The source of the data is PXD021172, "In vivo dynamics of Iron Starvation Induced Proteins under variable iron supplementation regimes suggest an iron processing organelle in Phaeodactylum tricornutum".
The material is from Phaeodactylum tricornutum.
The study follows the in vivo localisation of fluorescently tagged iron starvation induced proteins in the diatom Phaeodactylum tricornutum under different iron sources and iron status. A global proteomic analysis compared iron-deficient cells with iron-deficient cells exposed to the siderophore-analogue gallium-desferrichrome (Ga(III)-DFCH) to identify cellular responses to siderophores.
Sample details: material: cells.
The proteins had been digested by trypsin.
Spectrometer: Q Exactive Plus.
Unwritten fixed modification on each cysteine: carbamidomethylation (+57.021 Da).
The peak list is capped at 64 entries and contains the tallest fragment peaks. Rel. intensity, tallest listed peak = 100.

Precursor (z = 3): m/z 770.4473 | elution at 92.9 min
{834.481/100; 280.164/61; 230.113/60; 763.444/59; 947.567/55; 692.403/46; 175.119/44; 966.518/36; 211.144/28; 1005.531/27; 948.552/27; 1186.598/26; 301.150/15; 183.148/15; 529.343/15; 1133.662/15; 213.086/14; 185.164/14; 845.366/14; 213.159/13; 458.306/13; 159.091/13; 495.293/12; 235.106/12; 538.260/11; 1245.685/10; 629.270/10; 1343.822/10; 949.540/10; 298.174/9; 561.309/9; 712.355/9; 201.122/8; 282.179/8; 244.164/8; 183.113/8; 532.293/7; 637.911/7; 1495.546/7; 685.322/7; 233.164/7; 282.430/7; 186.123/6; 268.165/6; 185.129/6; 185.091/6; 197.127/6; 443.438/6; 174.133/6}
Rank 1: IVNSVEGGPLPLSVLAAYAAIVR - 0.99
PTMs: none
Chemical formula: C106H177N27O30
Theoretical neutral mass: 2308.3155 Da
Precursor mass error: +2.0 ppm
Share of listed intensity explained: 69%
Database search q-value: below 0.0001
Protein's organism: Phaeodactylum tricornutum
Observed mass: 2308.320 Da
Residues whose order the peaks leave open: I1-V2, N3-S4, V5-L10, P11-L12, S13-V14, A20-V22
Fragment matches: y1 +R (175.119) | y4 +AIV (458.306) | y5 +A (529.343) | y6 +Y (692.403) | y7 +A (763.444) | y8 +A (834.481) | y9 +L (947.567) | y11 +SV (1133.662) | y13 +PL (1343.822) | y19²⁺ (948.552) | b2 +IV (213.159) | b10 (966.518) | b5-H2O (495.293) | b13-H2O (1245.685) | a2 (185.164) | int LS-H2O (183.113) | int PL-CO (183.148) | int LA (185.129) | int LS (201.122) | int PL (211.144) | int AY (235.106) | int GPL (268.165) | int PLS-H2O (280.164) | int PLS (298.174) | int VNS (301.150)